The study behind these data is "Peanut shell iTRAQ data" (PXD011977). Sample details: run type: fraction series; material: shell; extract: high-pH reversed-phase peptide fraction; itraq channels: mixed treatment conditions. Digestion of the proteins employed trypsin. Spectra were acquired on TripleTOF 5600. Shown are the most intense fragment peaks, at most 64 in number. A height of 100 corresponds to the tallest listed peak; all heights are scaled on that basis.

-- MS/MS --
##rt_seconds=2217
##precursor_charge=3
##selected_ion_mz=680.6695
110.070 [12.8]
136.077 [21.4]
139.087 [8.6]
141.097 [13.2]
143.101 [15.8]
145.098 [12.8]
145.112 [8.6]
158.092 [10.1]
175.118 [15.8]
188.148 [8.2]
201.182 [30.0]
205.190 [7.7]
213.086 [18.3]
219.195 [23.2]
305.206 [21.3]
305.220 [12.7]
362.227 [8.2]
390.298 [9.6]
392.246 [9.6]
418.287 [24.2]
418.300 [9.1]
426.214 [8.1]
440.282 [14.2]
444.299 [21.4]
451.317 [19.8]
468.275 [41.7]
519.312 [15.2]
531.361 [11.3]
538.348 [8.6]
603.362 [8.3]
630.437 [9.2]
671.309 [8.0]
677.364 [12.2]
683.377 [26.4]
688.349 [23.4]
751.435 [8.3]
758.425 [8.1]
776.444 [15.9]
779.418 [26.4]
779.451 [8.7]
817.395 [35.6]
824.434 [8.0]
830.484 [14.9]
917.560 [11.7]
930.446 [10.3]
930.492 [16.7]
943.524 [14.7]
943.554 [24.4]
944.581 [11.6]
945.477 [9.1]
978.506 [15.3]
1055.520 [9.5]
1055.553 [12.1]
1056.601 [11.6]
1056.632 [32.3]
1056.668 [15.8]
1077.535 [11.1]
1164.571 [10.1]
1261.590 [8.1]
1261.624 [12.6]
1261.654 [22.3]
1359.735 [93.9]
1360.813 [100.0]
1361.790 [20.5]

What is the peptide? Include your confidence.
- [iTRAQ8plex]-YPDVPSFLEYVHNR, probability 0.99

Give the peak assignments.
H immonium: 110.070
Y immonium: 136.077
y1-NH3: 158.092
y1: 175.118
intact tag: 305.206
y3: 426.214
a1: 440.282
b1: 468.275
y5-NH3: 671.309
y5: 688.349
a4: 751.435
b4: 779.418
y6: 817.395
y7: 930.492
b6-H2O: 945.477
y8: 1077.535
y9: 1164.571
y10: 1261.624